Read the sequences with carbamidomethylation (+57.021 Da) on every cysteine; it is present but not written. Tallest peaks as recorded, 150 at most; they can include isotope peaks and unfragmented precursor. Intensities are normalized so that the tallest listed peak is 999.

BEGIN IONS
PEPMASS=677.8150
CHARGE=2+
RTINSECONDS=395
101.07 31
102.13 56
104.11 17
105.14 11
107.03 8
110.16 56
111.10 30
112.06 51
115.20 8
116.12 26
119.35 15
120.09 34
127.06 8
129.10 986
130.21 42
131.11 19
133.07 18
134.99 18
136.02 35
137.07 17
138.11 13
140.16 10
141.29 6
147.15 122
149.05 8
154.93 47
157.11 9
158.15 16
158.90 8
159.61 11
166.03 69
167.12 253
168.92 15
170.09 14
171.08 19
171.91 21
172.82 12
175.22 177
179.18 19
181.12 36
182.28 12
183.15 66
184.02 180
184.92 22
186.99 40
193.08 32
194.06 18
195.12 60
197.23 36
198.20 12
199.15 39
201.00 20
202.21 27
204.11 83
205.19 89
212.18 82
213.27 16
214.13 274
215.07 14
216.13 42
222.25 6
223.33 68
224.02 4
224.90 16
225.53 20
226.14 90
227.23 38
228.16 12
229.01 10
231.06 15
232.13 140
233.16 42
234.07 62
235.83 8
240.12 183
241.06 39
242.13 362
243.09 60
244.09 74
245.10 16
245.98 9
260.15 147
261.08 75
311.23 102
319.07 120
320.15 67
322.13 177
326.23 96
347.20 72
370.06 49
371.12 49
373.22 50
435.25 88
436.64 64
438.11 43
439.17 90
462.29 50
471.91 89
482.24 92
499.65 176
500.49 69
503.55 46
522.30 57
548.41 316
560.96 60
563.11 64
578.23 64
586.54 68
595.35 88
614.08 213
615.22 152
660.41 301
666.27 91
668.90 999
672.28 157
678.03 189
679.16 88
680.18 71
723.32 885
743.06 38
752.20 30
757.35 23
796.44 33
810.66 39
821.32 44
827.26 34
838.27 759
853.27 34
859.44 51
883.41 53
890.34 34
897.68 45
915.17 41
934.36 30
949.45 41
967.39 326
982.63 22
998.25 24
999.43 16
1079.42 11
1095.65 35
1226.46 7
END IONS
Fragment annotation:
668.90  precursor-H2O^2
723.32  y_6
838.27  y_7
242.13  b_2-H2O
967.39  y_8
548.41  y_9^2
614.08  y_10^2 or b_5-H2O
322.13  y_2
175.22  y_1
672.28  b_6-NH3
260.15  b_2
232.13  a_2
666.27  y_5
595.35  y_4
435.25  y_3
578.23  y_4-NH3
371.12  b_3-NH3
370.06  b_3-H2O
821.32  y_7-NH3
949.45  y_8-H2O
120.09  F immonium
101.07  a_1
Match: QMKEDGACLFR [very high]
Modified residues: only the fixed ones
Chemical formula: C56H91N17O18S2
Backbone bonds with an ion: 9 of 10
Residues the ladder does not order: Q1-M2

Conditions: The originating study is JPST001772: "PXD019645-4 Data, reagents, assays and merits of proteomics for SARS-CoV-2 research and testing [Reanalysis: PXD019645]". Spectral libraries for DIA and PRM assays of viral proteins were also generated. The peptides result from digestion with trypsin. Data acquired on Orbitrap Fusion Lumos. Fragment tolerance: 0.5 m/z.